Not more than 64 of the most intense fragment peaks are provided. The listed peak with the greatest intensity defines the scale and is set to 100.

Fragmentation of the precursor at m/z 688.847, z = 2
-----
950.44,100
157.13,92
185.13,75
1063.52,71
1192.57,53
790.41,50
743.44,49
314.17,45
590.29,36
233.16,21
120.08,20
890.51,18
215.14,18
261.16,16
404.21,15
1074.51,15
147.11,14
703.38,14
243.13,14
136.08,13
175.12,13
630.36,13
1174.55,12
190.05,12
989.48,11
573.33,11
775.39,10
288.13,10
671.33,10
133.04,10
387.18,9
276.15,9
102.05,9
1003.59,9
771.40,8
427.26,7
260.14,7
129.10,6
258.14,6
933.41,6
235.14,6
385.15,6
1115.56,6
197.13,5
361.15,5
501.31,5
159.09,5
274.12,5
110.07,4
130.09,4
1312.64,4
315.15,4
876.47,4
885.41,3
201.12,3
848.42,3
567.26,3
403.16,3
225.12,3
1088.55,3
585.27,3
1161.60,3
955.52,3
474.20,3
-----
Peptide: ALELC[+57.0215]SLWQEK
Confidence: very strong
Close rivals: none
Modifications: carbamidomethylation on C5
Molecular formula: C61H97N15O19S
Assignments: 102.05 imm. E, 129.10 y1-H2O, 130.09 y1-NH3, 133.04 imm. C(cam), 147.11 y1, 157.13 a2, 159.09 imm. W, 185.13 b2, 201.12 SL internal, 215.14 LE-CO internal, 225.12 LE-H2O internal, 243.13 LE internal, 258.14 y2-H2O, 274.12 LC[+57.0215] internal, 276.15 y2, 314.17 b3, 315.15 WQ internal, 361.15 LC[+57.0215]S internal, 385.15 ELC[+57.0215]-H2O internal, 387.18 y3-NH3, 403.16 ELC[+57.0215] internal, 404.21 y3, 427.26 b4, 590.29 y4, 703.38 y5, 790.41 y6, 933.41 y7-NH3, 950.44 y7, 1063.52 y8, 1174.55 y9-H2O, 1192.57 y9

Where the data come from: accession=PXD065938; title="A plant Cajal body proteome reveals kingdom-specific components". Origin (species): Nicotiana benthamiana. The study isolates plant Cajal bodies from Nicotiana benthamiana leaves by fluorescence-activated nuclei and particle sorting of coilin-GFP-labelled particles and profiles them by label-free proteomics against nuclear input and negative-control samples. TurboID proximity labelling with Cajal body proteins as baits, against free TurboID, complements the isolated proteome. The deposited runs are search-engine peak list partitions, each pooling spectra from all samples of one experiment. Recorded for this sample: material: leaf nuclear fractions and isolated Cajal bodies; extract: fluorescence-activated sorted nuclei and particles, crosslink reversed; method: label-free, Orbitrap Exploris 480, top20 HCD; pooled peak list. Protease for the digest: trypsin. Note that fragments of known charge are reported as if singly charged.